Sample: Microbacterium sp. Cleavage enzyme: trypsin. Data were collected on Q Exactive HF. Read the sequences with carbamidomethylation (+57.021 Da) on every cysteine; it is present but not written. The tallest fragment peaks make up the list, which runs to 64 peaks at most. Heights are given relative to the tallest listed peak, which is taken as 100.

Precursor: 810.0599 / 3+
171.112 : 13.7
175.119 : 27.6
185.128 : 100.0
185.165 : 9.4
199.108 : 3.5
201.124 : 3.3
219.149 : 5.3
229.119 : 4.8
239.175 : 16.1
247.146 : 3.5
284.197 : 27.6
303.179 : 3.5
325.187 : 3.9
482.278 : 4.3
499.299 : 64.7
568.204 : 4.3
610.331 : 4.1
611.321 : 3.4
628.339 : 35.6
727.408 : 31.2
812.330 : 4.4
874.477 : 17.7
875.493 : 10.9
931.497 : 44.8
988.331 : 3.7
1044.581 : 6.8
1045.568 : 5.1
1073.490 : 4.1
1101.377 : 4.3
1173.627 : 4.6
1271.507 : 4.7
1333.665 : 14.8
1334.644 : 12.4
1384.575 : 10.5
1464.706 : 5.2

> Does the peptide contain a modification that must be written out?
No, there is none to report.

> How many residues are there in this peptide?
Residues: 21.

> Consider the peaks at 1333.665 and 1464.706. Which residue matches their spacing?
The separation is 131.041, consistent with methionine (M) at residue mass 131.040.

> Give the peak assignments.
int(AV) at 171.112; y1 at 175.119; b2 at 185.128; int(LD-CO) at 201.124; int(FV-CO) at 219.149; int(LD) at 229.119; int(FV) at 247.146; b3 at 284.197; y2 at 303.179; int(PVQ) at 325.187; y4 at 499.299; y5-H2O at 610.331; y5-NH3 at 611.321; y5 at 628.339; y6 at 727.408; y7 at 874.477; y8 at 931.497; y9 at 1044.581; y10 at 1173.627; y11 at 1333.665; b12 at 1384.575; y12 at 1464.706

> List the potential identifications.
IAVLDEADHMCELGFVEPVQR
Confidence: 99%

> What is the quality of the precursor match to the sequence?
The expected m/z is 810.0594, making the error +0.7 ppm.

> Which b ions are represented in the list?
b2, b3 and b12.

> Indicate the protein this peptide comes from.
DEAD/DEAH box helicase (F6W70_11925, A0AAD3X2T5, Microbacterium maritypicum), residues 517 to 537; the same sequence is also encoded elsewhere (other genes: 3).

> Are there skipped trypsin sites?
None.